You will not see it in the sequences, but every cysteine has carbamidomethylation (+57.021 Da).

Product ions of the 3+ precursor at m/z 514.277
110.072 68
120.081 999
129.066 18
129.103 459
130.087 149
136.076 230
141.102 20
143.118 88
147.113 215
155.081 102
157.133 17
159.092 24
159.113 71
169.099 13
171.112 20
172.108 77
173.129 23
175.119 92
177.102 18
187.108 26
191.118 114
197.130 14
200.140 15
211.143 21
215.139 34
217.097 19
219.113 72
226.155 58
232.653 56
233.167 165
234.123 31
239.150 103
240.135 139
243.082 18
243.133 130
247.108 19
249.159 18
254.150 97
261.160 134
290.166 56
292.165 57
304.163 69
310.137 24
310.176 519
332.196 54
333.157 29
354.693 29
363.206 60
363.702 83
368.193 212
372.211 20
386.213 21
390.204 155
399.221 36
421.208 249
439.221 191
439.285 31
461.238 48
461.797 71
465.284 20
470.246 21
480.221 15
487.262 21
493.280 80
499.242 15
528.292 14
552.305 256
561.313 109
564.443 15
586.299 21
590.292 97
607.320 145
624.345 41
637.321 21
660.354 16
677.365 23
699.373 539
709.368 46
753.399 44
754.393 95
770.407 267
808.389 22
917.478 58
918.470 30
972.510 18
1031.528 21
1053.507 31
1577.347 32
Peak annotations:
ion	m/z
immonium F	120.081
y5	699.373
y2	310.176
y1-H2O	129.103
y6	770.407
y4	552.305
y3-H2O	421.208
immonium Y	136.076
y1	147.113
internal PGVN	368.193
y3	439.221
internal FI-CO	233.167
internal FIE	390.204
y1-NH3	130.087
b6-NH3	607.320
b2-NH3	240.135
internal FI	261.160
internal IE	243.133
internal FA-CO	191.118
b2-H2O	239.150
internal PG	155.081
internal PGV	254.150
b7-NH3	754.393
b5-NH3	493.280
internal FA	219.113
b6-NH3^2	304.163
internal KP	226.155
y7	917.478
y2-H2O	292.165
internal AFI	332.196
internal AFIE	461.238
b7-H2O	753.399
b6	624.345
internal IE-CO	215.139
internal NFA	333.157
internal PGVNFA	586.299
b7^2	386.213
y8	1031.528
b9-NH3	972.510
internal NFAF	480.221
b3-NH3^2	169.099
Peptide: QKPGVNFAFIEYK - confident, 99%
Formula: C74H109N17O19 | Monoisotopic mass: 1539.8086 Da | Share of listed intensity explained: 79% | Neutral mass: 1539.809 Da | Residues the ladder does not order: Q1-V5

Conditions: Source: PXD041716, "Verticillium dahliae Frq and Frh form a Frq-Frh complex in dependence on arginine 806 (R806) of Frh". Derived from Verticillium dahliae JR2. Sample conditions: strain: JR2; material: mycelium; medium: simulated xylem medium; time: 2 days; extract: GFP pull-down eluate. The protein sample was treated with trypsin for digestion. The mass spectrometer used for acquisition was Q Exactive HF. Where isotope peaks gave a fragment's charge, it was converted to its singly charged m/z.